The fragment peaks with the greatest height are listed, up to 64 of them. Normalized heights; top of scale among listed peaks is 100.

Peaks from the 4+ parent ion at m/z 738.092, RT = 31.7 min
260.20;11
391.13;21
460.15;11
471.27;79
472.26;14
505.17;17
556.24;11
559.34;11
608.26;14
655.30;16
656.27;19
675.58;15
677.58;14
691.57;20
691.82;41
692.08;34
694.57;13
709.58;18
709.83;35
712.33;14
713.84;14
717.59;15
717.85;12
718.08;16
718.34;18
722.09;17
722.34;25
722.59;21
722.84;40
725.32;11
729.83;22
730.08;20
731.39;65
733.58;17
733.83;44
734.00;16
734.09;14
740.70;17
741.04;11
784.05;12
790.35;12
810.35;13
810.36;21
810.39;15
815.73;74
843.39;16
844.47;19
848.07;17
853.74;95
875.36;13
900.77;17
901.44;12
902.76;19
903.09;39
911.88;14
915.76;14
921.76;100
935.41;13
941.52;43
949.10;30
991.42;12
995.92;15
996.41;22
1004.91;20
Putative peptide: DAGM[+15.9949]NPEDVDHINTHGTSTPLGDVAELK
ID confidence: 90%
Mods: oxidation on M4; Explained intensity: 59%; Backbone bonds with an ion: 9 of 27; Precursor neutral mass: 2948.339 Da; Order not shown by the fragments: D1-A2, P6-T19, G22-D23, V24-E26, L27-K28
Assignments: 260.20 is y2 +LK, 559.34 is y5 +VAE, 731.39 is y7 +GD, 844.47 is y8 +L, 941.52 is y9 +P, 471.27 is y9++, 815.73 is y23+++, 853.74 is y24+++ +N, 902.76 is y25+++ +M[+15.9949], 921.76 is y26+++ +G, 691.57 is y26++++, 391.13 is b4, 505.17 is b5 +N, 1004.91 is b19++, 996.41 is b19-NH3++, 722.09 is p-CH4SO++++, 733.58 is p-H2O++++, 733.83 is p-NH3++++, 691.82 is y26++++ iso1, 692.08 is y26++++ iso2, 722.34 is p-CH4SO++++ iso1, 722.59 is p-CH4SO++++ iso2, 722.84 is p-CH4SO++++ iso3, 903.09 is y25+++ iso1

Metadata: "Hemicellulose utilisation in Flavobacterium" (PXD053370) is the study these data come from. This sample is of Flavobacterium sp. F52 origin. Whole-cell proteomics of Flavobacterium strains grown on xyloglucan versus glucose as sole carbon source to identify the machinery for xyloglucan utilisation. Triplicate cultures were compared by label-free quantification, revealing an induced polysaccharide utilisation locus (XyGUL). Recorded for this sample: material: whole cells; medium: minimal A medium with glucose. The peptides result from digestion with trypsin. For these measurements the instrument was Orbitrap Fusion.